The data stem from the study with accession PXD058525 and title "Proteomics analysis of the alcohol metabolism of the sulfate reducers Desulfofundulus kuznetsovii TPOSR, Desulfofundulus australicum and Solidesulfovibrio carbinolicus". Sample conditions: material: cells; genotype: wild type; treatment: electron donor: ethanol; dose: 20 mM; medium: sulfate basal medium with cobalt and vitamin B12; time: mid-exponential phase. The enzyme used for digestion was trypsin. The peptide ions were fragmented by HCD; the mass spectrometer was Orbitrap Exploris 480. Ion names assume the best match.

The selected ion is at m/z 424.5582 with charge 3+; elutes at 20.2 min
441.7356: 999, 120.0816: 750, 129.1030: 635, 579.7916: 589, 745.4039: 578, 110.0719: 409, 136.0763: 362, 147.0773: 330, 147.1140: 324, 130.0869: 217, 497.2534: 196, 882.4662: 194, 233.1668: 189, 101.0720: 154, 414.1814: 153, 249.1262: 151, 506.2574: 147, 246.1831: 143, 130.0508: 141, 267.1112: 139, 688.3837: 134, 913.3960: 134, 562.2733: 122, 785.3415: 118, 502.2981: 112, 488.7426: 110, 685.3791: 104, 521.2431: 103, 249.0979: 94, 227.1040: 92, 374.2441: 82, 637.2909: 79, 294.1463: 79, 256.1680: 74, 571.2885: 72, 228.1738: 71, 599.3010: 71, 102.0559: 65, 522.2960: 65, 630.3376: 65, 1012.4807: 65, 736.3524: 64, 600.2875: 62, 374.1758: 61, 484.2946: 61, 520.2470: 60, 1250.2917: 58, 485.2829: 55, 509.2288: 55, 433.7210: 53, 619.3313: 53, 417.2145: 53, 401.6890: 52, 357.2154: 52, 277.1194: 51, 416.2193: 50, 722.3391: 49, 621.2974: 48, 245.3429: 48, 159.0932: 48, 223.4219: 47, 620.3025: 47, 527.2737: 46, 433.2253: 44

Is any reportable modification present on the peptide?
Negative.

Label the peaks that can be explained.
101.0720 = immonium Q, 102.0559 = immonium E, 110.0719 = immonium H, 120.0816 = immonium F, 129.1030 = y1-H2O, 130.0869 = y1-NH3, 147.1140 = y1, 159.0932 = immonium W, 228.1738 = y2-H2O, 233.1668 = a2, 246.1831 = y2, 249.0979 = internal EH-H2O, 249.1262 = internal FE-CO, 267.1112 = internal EH, 277.1194 = internal FE, 357.2154 = y3-NH3, 374.2441 = y3, 414.1814 = internal FEH, 433.2253 = y7-NH3^2, 441.7356 = y7^2, 484.2946 = y4-H2O, 497.2534 = y8-H2O^2, 502.2981 = y4, 506.2574 = y8^2, 509.2288 = internal HGWQ, 579.7916 = y9^2, 688.3837 = y5, 745.4039 = y6, 882.4662 = y7

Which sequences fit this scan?
LFEHGWQQVK
Posterior probability: 99%

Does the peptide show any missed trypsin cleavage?
Missed cleavages: none.

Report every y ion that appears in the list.
y1, y2, y3, y4, y5, y6, y7, y8 and y9.

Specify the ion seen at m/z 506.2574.
m/z: 506.2574 | Ion: y8^2 | Description: the last 8 residues (EHGWQQVK), charge 2+

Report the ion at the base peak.
m/z 441.7356 corresponds to y7^2, i.e. the last 7 residues (HGWQQVK), charge 2+.